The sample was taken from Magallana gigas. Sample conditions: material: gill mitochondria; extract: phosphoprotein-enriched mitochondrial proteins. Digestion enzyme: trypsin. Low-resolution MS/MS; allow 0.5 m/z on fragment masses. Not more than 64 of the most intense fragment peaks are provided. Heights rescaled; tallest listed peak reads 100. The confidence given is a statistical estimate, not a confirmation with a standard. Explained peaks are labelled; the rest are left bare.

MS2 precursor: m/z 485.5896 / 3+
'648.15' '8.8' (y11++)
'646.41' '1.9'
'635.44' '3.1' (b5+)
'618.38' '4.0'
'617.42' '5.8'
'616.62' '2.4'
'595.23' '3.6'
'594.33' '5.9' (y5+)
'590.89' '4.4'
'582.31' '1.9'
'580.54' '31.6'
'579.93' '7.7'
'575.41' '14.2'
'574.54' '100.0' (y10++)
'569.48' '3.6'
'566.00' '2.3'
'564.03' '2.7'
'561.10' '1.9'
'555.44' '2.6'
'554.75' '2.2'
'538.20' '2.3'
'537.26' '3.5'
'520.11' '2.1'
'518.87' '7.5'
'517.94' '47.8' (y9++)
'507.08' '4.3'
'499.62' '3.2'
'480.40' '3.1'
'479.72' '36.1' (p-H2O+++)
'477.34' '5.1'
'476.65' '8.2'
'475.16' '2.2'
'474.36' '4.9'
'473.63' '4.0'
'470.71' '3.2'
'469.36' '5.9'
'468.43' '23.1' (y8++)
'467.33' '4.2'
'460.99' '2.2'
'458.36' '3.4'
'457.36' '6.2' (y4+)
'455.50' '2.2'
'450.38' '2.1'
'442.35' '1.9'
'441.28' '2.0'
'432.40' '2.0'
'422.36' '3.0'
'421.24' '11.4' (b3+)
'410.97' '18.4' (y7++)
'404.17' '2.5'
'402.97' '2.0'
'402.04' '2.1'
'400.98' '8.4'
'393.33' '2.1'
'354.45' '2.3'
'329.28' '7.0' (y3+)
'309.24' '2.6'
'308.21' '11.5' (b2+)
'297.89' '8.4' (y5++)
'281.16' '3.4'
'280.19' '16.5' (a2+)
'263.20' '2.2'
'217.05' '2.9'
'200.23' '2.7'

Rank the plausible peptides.
  C(cam)FIVDLIHQPGR (confidence 99%)

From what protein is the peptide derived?
EDR1/CTR1/ARMC3-like peptidase-like domain-containing protein (A0A8W8L5Q7), residues 878 to 889 (not unique: other genes encoding it, 4).

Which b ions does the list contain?
b2, b3 and b5.

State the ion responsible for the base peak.
The identity of the m/z 574.54 peak is y10++: the last 10 residues (IVDLIHQPGR), charge 2+.